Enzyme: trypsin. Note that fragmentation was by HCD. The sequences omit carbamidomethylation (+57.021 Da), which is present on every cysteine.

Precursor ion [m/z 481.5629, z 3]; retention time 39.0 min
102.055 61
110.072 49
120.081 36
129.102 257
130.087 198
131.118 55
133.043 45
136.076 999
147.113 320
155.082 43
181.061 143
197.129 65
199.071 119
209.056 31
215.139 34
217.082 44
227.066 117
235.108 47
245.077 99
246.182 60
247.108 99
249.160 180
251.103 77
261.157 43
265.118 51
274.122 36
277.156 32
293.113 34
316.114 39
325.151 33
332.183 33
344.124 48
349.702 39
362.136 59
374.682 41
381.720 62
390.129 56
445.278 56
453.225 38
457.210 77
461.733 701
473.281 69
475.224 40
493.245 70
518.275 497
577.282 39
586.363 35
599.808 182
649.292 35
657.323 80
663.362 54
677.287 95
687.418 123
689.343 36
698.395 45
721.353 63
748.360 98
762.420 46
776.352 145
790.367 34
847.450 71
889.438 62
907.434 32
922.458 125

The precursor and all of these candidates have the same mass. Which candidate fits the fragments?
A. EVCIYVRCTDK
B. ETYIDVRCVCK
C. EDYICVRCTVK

C, which is EDYICVRCTVK.

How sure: 99%
Annotated peaks: 102.06 (a1) | 129.10 (y1-H2O) | 130.09 (y1-NH3) | 133.04 (Imm-C(cam)) | 136.08 (Imm-Y) | 147.11 (y1) | 217.08 (a2) | 227.07 (b2-H2O) | 245.08 (b2) | 246.18 (y2) | 249.16 (YI-CO internal) | 274.12 (IC internal) | 277.16 (YI internal) | 332.18 (y5^2+) | 381.72 (y6^2+) | 390.13 (b3-H2O) | 453.23 (y7-NH3^2+) | 461.73 (y7^2+) | 518.28 (y8^2+) | 599.81 (y9^2+) | 657.32 (y10^2+) | 663.36 (y5) | 922.46 (y7)